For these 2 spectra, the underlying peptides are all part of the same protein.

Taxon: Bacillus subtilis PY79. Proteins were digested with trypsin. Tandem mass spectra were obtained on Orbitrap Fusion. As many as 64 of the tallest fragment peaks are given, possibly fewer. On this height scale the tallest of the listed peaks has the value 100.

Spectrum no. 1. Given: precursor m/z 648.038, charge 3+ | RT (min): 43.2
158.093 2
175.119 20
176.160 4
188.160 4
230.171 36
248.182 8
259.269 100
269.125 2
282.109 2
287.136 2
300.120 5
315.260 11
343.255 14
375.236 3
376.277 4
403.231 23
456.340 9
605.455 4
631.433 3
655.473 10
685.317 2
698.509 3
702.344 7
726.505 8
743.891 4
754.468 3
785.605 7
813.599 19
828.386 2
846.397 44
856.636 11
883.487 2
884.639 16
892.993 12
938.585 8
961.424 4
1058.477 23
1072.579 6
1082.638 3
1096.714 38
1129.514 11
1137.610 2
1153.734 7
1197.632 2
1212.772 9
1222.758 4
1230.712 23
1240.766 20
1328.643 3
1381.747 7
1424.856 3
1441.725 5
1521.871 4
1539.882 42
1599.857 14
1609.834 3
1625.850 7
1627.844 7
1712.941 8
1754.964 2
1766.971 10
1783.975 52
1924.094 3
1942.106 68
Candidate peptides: {"(+229.16)-ILK(+229.16)APDGSPSDVER": "99%"}
Ions assigned:
158.093  y1-NH3
175.119  y1
230.171  whole tag
282.109  internal PSD-H2O
287.136  y2-NH3
300.120  internal PSD
315.260  a1
343.255  b1
403.231  y3
456.340  b2
685.317  y6-NH3
702.344  y6
743.891  y12 2+
785.605  a3
813.599  b3
828.386  y8-H2O
846.397  y8
856.636  a4
884.639  b4
961.424  y9
1058.477  y10
1096.714  b6
1129.514  y11
1153.734  b7
1212.772  a8
1222.758  b8-H2O
1240.766  b8
1424.856  b10
1521.871  b11-H2O
1539.882  b11
1599.857  y13
1942.106  precursor

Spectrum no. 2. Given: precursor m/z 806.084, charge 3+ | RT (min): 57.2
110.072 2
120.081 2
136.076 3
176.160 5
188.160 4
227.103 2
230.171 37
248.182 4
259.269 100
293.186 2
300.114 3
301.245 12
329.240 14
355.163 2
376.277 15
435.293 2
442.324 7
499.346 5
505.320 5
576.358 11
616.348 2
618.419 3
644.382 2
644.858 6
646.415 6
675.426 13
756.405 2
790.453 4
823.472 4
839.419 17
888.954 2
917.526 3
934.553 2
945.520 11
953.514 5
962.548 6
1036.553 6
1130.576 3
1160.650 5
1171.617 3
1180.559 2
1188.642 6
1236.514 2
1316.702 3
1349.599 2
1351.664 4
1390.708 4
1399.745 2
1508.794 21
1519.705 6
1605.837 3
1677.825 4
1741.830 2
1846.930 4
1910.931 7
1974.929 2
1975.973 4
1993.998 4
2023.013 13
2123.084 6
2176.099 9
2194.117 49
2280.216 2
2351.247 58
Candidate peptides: {"(+229.16)-VIGFC(+57.02)RPEQM(+15.99)YDVAEK(+229.16)": "99%"}
Ions assigned:
120.081  imm(F)
136.076  imm(Y)
230.171  whole tag
301.245  a1
329.240  b1
355.163  internal PEQ
376.277  y1
442.324  b2
499.346  b3
505.320  y2
576.358  y3
618.419  a4
646.415  b4
675.426  y4
790.453  y5
934.553  a6
945.520  b6-NH3
953.514  y6
962.548  b6
1036.553  y7-CH4SO
1160.650  a8
1171.617  b8-NH3
1188.642  b8
1316.702  b9
1390.708  y10-CH4SO
1399.745  b10-CH4SO
1677.825  b12-CH4SO
1741.830  b12
1910.931  y14-CH4SO
1974.929  y14

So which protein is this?
Sulfite reductase [NADPH] hemoprotein beta-component (cysI, O32213).

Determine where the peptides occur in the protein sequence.
ILKAPDGSPSDVER (5-18), VIGFCRPEQMYDVAEK (273-288).

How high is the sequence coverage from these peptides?
Coverage = 30/571 residues = 5%.